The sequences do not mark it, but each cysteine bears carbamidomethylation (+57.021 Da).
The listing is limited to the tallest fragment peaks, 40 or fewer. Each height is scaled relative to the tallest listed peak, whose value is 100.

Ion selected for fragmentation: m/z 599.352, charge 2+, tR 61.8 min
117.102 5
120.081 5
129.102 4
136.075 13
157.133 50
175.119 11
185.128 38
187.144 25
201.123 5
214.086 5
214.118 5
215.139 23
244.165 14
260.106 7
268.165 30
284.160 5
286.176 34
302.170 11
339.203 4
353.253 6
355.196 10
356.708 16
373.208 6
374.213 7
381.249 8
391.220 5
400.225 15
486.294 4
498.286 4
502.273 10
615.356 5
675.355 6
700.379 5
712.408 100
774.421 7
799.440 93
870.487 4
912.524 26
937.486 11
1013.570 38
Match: AITLSPIQAQR - 99%
Calculated monoisotopic mass: 1196.6877 Da
Explained intensity: 83%
Cleavages seen: 8 of 10
Residues whose order the peaks leave open: A1-I2, A9-Q10
Annotation: 712.408 y6, 799.440 y7, 157.133 a2, 185.128 b2, 1013.570 y9, 286.176 b3, 268.165 b3-18, 912.524 y8, 187.144 int(IT-28), 215.139 int(IT), 356.708 y6(2+), 400.225 y7(2+), 175.119 y1, 302.170 int(TLS), 502.273 y4, 381.249 b4-18, 374.213 y3, 391.220 y7-18(2+), 615.356 y5, 284.160 int(TLS-18), 201.123 int(LS), 486.294 b5, 498.286 y9-18(2+), 339.203 int(PIQ)

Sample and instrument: The sample was obtained from Marchantia polymorpha. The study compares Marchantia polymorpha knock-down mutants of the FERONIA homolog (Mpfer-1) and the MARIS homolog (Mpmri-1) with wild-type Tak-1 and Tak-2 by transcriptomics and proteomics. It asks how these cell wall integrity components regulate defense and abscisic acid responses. Protease for the digest: trypsin. MS2 spectra: HCD, acquired on Q Exactive Plus.